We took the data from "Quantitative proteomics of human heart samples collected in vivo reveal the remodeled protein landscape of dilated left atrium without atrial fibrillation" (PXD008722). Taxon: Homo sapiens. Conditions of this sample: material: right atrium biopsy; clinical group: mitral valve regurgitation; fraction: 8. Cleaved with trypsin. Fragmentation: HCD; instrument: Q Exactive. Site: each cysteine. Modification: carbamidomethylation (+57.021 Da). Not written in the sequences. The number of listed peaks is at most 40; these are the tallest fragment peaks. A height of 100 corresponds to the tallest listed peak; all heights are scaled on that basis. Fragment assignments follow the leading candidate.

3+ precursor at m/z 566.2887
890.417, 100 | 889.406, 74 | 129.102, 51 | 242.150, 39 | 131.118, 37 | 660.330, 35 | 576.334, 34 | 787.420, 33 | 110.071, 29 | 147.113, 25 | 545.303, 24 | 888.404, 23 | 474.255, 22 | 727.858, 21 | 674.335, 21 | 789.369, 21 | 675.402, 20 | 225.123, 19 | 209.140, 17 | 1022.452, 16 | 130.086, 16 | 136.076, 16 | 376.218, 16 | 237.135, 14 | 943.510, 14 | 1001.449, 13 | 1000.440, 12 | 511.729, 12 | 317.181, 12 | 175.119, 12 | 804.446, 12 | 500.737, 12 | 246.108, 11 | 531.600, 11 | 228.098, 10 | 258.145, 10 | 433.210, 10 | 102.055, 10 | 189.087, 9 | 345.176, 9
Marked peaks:
E immonium	102.055
y1-H2O	129.102
y1-NH3	130.086
Y immonium	136.076
y1	147.113
y2-NH3	258.145
y3	376.218
b8^2	511.729
y5	576.334
y6	675.402
y12^2	727.858
y7-NH3	787.420
y7	804.446
b8	1022.452
Sequences that fit:
* NKN(+0.98)RESYEVSLTQK [0.75]
* N(+0.98)KNRESYEVSLTQK [0.05]
* anything else [0.20]
The doubt is over which residue is modified.